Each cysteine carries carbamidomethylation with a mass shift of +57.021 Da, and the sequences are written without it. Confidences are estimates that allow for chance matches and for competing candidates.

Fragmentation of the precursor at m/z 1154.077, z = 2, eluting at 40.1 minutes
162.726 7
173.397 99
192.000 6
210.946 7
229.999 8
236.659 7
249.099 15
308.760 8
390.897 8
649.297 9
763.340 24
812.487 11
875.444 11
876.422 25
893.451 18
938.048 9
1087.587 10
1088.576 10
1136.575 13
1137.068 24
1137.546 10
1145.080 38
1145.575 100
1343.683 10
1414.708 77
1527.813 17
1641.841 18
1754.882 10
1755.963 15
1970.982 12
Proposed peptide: QHASELNLPDDLTLEELVDR (prob. 90%)
Modifications: none | Formula: C98H159N27O37 | Matched intensity: 60% | From protein: Esterase EstB (estB, A0A0D8FW47) | Protein positions: 157-176
Assigned peaks:
mz,ion
1087.587,y9+
1414.708,y12+
1527.813,y13+
1641.841,y14+
1754.882,y15+
1970.982,y17+
893.451,b8+
249.099,b2-NH3+
649.297,b6-NH3+
763.340,b7-NH3+
875.444,b8-H2O+
876.422,b8-NH3+
1145.080,precursor-H2O++
1145.575,precursor-NH3++

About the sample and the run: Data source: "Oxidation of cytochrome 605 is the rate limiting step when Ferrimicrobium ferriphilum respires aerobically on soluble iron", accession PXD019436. Sample: Ferrimicrobium acidiphilum DSM 19497. Conditions of this sample: run type: fraction series; strain: DSM 19497; material: cells; fraction: basic reverse phase fraction 07. Proteins were proteolysed with trypsin. Run on Orbitrap Fusion, fragmented with HCD.